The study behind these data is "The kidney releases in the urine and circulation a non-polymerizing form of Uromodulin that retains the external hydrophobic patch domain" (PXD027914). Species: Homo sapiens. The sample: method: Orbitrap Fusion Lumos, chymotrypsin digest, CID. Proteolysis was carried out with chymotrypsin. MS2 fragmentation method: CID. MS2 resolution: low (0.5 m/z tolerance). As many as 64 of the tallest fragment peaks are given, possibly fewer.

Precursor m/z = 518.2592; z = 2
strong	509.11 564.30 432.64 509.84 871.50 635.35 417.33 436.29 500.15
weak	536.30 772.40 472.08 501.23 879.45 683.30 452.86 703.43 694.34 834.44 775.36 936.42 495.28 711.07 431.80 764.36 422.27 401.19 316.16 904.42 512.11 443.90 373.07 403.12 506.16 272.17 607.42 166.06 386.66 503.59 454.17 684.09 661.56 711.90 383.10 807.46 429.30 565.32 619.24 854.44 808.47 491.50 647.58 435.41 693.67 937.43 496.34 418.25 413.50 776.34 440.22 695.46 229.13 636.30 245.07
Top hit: VGDEAFREL [almost certain]
Mods: none
Calculated monoisotopic mass: 1034.5033 Da
Precursor mass error: +0.6 ppm
Share of listed intensity explained: 40%
Bonds covered: 8 of 8
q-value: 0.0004
Source protein: Glyoxalase domain-containing protein 4 (GLOD4, Q9HC38)
Residues: 271-279
Precursor neutral mass: 1034.504 Da
Matched peaks: [(272.17, "b3"), (383.10, "b4-H2O"), (401.19, "b4"), (417.33, "y3"), (418.25, "y3 13C"), (440.22, "y7++"), (452.86, "b8++"), (454.17, "b5-H2O"), (472.08, "b5"), (509.11, "parent-H2O++"), (564.30, "y4"), (565.32, "y4 13C"), (619.24, "b6"), (635.35, "y5"), (636.30, "y5 13C"), (764.36, "y6"), (775.36, "b7"), (776.34, "b7 13C"), (879.45, "y7"), (904.42, "b8"), (936.42, "y8"), (937.43, "y8 13C")]